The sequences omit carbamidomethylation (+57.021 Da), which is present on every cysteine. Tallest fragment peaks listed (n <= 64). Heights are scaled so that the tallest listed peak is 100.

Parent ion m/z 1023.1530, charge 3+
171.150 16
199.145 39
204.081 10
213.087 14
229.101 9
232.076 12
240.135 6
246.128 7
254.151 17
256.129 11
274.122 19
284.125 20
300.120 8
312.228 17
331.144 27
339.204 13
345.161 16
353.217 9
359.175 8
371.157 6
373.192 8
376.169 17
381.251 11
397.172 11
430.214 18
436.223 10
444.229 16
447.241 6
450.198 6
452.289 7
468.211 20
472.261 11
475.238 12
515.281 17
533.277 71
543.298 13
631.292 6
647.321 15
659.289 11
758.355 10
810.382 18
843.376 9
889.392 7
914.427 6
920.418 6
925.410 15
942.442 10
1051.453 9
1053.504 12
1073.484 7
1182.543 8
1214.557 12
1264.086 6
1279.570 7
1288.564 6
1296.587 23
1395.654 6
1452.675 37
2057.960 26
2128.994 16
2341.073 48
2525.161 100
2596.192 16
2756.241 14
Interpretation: VVICAPSPDAPMFVMGVNEKDYNPGTMK (0.99)
Modified residues: only the fixed ones
Precursor error: +1.6 ppm
Observed mass: 3066.437 Da
Stretches of unproven order: P8-D9, P11-M15, G25-K28
Peak labels: 436.223: y4; 533.277: y5; 647.321: y6; 810.382: y7; 925.410: y8; 1053.504: y9; 1182.543: y10; 1296.587: y11; 1395.654: y12; 1452.675: y13; 2057.960: y18; 2128.994: y19; 2341.073: y21; 1214.557: y22++; 2525.161: y23; 2596.192: y24; 2756.241: y25; 199.145: b2; 312.228: b3; 472.261: b4; 543.298: b5; 1279.570: y11-NH3; 171.150: a2; 204.081: internal-CA-CO; 213.087: internal-PD; 229.101: internal-PM; 232.076: internal-CA; 246.128: internal-IC-CO; 256.129: internal-APS; 274.122: internal-IC; 284.125: internal-PDA; 300.120: internal-SPD; 345.161: internal-ICA; 371.157: internal-SPDA; 373.192: internal-VIC; 376.169: internal-PMF; 397.172: internal-PSPD; 444.229: internal-VICA; 468.211: internal-PSPDA; 475.238: internal-PMFV; 659.289: internal-PDAPMF

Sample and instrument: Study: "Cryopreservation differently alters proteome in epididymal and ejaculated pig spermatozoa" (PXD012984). The sample was taken from Sus scrofa domesticus. Experimental condition: material: spermatozoa. Protease used: trypsin. Source instrument: TripleTOF 5600.